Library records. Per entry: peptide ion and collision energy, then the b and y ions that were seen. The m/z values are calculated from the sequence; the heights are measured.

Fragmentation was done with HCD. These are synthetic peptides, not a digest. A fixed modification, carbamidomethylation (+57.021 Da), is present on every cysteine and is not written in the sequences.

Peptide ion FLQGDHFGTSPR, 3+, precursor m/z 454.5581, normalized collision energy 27
261.16 | 32 b2
272.17 | 7 y2
359.20 | 11 y3
401.20 | 29 y7²⁺
458.72 | 7 y8²⁺
460.25 | 7 y4
487.23 | 71 y9²⁺
517.27 | 64 y5
551.26 | 100 y10²⁺
607.80 | 89 y11²⁺
664.34 | 39 y6
698.33 | 4 b6
801.40 | 11 y7
973.45 | 7 y9

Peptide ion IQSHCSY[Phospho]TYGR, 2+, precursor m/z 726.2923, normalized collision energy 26
175.12 | 6 y1
232.14 | 8 y2
242.15 | 18 b2
329.18 | 5 b3
395.20 | 3 y3
466.24 | 11 b4
496.25 | 5 y4
562.20 | 33 y8²⁺
605.72 | 100 y9²⁺
669.75 | 15 y10²⁺
713.30 | 1 b6
739.28 | 5 y5
826.31 | 16 y6
956.33 | 1 b7
986.34 | 26 y7
1057.38 | 1 b8
1123.40 | 13 y8
1210.43 | 37 y9
1220.44 | 5 b9
1277.47 | 1 b10

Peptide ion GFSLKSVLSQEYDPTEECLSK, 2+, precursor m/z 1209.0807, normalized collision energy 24
832.49 | 25 b8
963.45 | 100 y8
1454.72 | 50 b13
1585.67 | 25 y13

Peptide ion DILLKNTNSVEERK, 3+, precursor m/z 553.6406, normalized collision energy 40
147.11 | 45 y1
229.12 | 100 b2
281.15 | 3 y4²⁺
303.21 | 29 y2
342.20 | 40 b3
374.20 | 7 y6²⁺
432.26 | 55 y3
455.29 | 4 b4
481.75 | 2 y8²⁺
538.77 | 18 y9²⁺
561.30 | 94 y4
602.82 | 38 y10²⁺
659.36 | 13 y11²⁺
660.37 | 31 y5
697.42 | 3 b6
715.90 | 10 y12²⁺
747.40 | 43 y6
798.47 | 4 b7
861.44 | 23 y7
962.49 | 32 y8
1076.53 | 61 y9
1204.63 | 11 y10

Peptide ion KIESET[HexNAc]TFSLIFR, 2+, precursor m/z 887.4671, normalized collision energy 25
242.19 | 59 b2
322.19 | 59 y2
371.23 | 100 b3
435.27 | 27 y3
587.30 | 43 b5
635.39 | 43 y5
782.46 | 18 y6
883.50 | 59 y7
1187.63 | 20 y8
1403.71 | 57 y10
1532.75 | 59 y11

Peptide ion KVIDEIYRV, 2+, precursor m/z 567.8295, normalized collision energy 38
228.17 | 7 b2
274.19 | 3 y2
341.25 | 4 b3
437.25 | 6 y3
456.28 | 1 b4
550.33 | 12 y4
679.38 | 40 y5
794.40 | 40 y6
907.49 | 100 y7
1006.56 | 37 y8
1017.57 | 2 b8

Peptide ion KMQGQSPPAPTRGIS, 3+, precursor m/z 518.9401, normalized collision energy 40
106.05 | 6 y1
260.14 | 3 b2
287.14 | 2 b5²⁺
315.68 | 17 y6²⁺
330.66 | 7 b6²⁺
379.19 | 5 b7²⁺
388.20 | 6 b3
399.73 | 9 y8²⁺
432.26 | 2 y4
448.25 | 24 y9²⁺
463.23 | 1 b9²⁺
533.30 | 10 y5
573.28 | 10 b5
584.31 | 2 y12²⁺
630.36 | 100 y6
660.31 | 47 b6
701.39 | 26 y7
757.37 | 1 b7
798.45 | 78 y8
895.50 | 6 y9

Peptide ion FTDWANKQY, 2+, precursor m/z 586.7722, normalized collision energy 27
182.08 | 66 y1
249.12 | 100 b2
310.14 | 20 y2
364.15 | 61 b3
405.20 | 6 y6²⁺
432.21 | 5 b7²⁺
438.23 | 28 y3
462.71 | 2 y7²⁺
496.24 | 20 b8²⁺
513.24 | 5 y8²⁺
550.23 | 16 b4
552.28 | 43 y4
621.27 | 19 b5
623.31 | 75 y5
735.31 | 10 b6
809.39 | 55 y6
863.40 | 21 b7
924.42 | 97 y7
991.46 | 40 b8
1025.47 | 32 y8

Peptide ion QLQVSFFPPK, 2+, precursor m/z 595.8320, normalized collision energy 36
147.11 | 6 y1
242.15 | 8 b2
244.17 | 28 y2
341.22 | 100 y3
370.21 | 4 b3
488.29 | 9 y4
635.36 | 3 y5
722.39 | 16 y6
821.46 | 10 y7
949.51 | 7 y8

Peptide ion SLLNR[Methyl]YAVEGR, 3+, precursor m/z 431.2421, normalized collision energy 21
201.12 | 10 b2
232.14 | 2 y2
361.18 | 3 y3
460.25 | 5 y4
489.76 | 18 y8²⁺
531.29 | 2 y5
546.30 | 100 y9²⁺
602.84 | 3 y10²⁺
832.47 | 1 b7

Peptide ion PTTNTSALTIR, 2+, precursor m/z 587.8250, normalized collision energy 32
175.12 | 15 y1
199.11 | 27 b2
288.20 | 3 y2
300.16 | 4 b3
389.25 | 11 y3
414.20 | 5 b4
502.33 | 16 y4
515.25 | 2 b5
573.37 | 24 y5
660.40 | 41 y6
761.45 | 34 y7
875.49 | 43 y8
976.54 | 100 y9
1077.59 | 59 y10

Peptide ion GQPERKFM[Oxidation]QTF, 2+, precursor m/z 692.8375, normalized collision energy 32
166.09 | 20 y1
186.09 | 100 b2
267.13 | 21 y2
487.25 | 10 y7²⁺
495.74 | 11 b8²⁺
559.77 | 15 b9²⁺
600.30 | 92 y9²⁺
610.30 | 21 b10²⁺
696.38 | 19 b6
843.45 | 16 b7
973.49 | 13 y7
990.48 | 20 b8
1102.54 | 7 y8
1118.54 | 15 b9
1199.59 | 67 y9

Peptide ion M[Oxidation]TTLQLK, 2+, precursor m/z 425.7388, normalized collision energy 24
147.11 | 28 y1
249.09 | 28 b2
260.20 | 30 y2
301.70 | 11 y5²⁺
350.14 | 2 b3
388.26 | 21 y3
501.34 | 42 y4
591.28 | 3 b5
602.39 | 100 y5
703.43 | 32 y6